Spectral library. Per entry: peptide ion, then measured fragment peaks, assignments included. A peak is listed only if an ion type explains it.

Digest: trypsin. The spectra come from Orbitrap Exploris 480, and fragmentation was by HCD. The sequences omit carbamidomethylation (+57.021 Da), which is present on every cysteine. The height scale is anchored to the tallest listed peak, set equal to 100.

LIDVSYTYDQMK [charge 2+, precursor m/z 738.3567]
129.102 56 y1-H2O+
130.086 26 y1-NH3+
136.075 24 imm. Y
147.113 65 y1+
187.107 16 internal VS
199.180 100 a2+
227.175 33 b2+
342.202 58 b3+
684.296 16 y5+
785.348 28 y6+
948.410 32 y7+
1035.444 75 y8+
1134.512 22 y9+
1249.540 78 y10+
Posterior probability: 99%

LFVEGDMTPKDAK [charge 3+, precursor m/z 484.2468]
102.055 16 imm. E
104.053 9 imm. M
120.081 100 imm. F
129.102 31 y1-H2O+
130.086 8 y1-NH3+
147.113 21 y1+
201.123 31 y2-NH3+
218.149 39 y2+
219.149 25 internal FV-CO
226.154 7 internal PK
229.118 21 internal VE
233.164 68 a2+
247.144 7 internal FV
261.159 30 b2+
481.733 11 y9++
537.249 10 y10-H2O++
546.255 18 y10++
558.324 31 y5+
595.790 15 y11++
659.372 10 y6+
790.416 10 y7+
962.460 30 y9+
1091.501 21 y10+
Posterior probability: 99%

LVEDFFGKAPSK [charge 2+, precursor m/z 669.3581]
129.102 33 y1-H2O+
185.165 100 a2+
213.159 48 b2+
331.198 26 y3+
402.235 20 y4+
554.278 12 y10-H2O++
563.281 22 y10++
587.350 24 y6+
734.422 28 y7+
881.486 18 y8+
996.512 27 y9+
1007.512 11 b9+
1125.555 63 y10+
Posterior probability: 99%

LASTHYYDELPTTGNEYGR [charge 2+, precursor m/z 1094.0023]
110.071 12 imm. H
175.118 5 y1+
232.139 5 y2+
301.128 5 internal HY
395.203 8 y3+
482.271 18 a5+
492.255 9 b5-H2O+
510.265 27 b5+
645.334 13 a6+
655.317 4 b6-H2O+
673.328 37 b6+
695.309 11 y6+
796.354 7 y7+
836.391 14 b7+
897.403 5 y8+
907.902 19 y15++
951.419 20 b8+
958.427 7 y16++
994.456 100 y9+
1001.940 10 y17++
1002.442 15 y17++ isotope
1037.463 4 y18++
1062.448 5 b9-H2O+
1080.462 24 b9+
1085.497 31 prec-NH3++
1107.539 22 y10+
1165.553 6 a10+
1193.545 41 b10+
1236.582 24 y11+
1351.610 24 y12+
1514.673 44 y13+
1677.745 31 y14+
Posterior probability: 99%